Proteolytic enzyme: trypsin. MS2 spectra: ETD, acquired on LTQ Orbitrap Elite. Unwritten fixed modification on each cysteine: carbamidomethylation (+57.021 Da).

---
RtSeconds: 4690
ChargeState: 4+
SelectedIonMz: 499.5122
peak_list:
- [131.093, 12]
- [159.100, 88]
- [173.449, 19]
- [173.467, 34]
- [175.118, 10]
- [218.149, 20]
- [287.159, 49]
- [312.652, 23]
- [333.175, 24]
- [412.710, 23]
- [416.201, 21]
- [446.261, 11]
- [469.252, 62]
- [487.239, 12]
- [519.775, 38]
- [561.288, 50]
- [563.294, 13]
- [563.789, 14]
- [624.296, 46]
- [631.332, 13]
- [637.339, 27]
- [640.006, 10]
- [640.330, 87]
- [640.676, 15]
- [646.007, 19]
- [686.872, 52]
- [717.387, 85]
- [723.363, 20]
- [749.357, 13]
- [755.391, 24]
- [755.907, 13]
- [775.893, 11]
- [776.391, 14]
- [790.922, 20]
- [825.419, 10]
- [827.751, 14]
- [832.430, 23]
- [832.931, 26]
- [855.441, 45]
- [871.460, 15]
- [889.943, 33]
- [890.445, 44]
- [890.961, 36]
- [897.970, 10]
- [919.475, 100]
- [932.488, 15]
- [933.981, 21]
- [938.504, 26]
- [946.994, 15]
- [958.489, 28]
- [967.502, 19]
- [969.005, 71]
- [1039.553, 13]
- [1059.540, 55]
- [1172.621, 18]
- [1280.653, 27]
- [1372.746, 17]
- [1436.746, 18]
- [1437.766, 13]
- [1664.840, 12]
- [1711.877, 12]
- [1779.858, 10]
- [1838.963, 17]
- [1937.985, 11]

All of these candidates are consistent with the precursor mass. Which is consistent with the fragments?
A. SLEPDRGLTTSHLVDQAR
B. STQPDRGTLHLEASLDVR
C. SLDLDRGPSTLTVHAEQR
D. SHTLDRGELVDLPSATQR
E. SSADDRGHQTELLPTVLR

Answer C: SLDLDRGPSTLTVHAEQR.

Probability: 0.99
Annotated peaks: c17^2 at 919.475 | z1 at 159.100 | z12^2 at 640.330 | c6 at 717.387 | z8^2 at 469.252 | c10 at 1059.540 | c13^2 at 686.872 | c5 at 561.288 | z2 at 287.159 | z5 at 624.296 | c16^2 at 855.441 | z16^2 isotope at 890.445 | z9^2 at 519.775 | z16^2 at 889.943 | c9 at 958.489 | z12+H at 1280.653 | c12^2 at 637.339 | z15^2 isotope at 832.931 | z8+H at 938.504 | c3 at 333.175 | c14^2 at 755.391 | z7^2 at 412.710 | z15^2 at 832.430 | z5^2 at 312.652 | z3 at 416.201 | c15^2 at 790.922 | z6 at 723.363 | c2 at 218.149 | c11 at 1172.621 | c13 at 1372.746 | c8 at 871.460 | z14^2 isotope at 776.391 | z9+H at 1039.553 | z17^3 at 631.332 | z10^2 at 563.294 | z4 at 487.239 | z14^2 at 775.893 | c4 at 446.261 | z7+H at 825.419 | y1 at 175.118